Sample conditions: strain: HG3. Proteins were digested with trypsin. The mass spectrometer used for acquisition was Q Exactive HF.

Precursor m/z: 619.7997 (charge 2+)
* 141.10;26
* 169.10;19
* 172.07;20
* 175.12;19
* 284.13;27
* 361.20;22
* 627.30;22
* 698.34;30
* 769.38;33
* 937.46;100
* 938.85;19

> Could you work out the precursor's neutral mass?
The calculation (m/z − 1.00728) × 2 returns 1237.585 Da.

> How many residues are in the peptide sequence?
11 residues long.

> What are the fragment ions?
mz,ion
169.10,b2-H2O
175.12,y1
284.13,b3-H2O
361.20,y2
627.30,y4
698.34,y5
769.38,y6
937.46,y8

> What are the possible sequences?
VSDPAAAHEWR - high, 99%

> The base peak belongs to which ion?
What appears at m/z 937.46 is y8, namely the last 8 residues (PAAAHEWR), charge 1+.

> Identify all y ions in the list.
y1, y2, y4, y5, y6 and y8.

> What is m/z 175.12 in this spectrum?
That's y1 at m/z 175.12, in other words the last residue (R), charge 1+.

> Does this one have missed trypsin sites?
None were missed.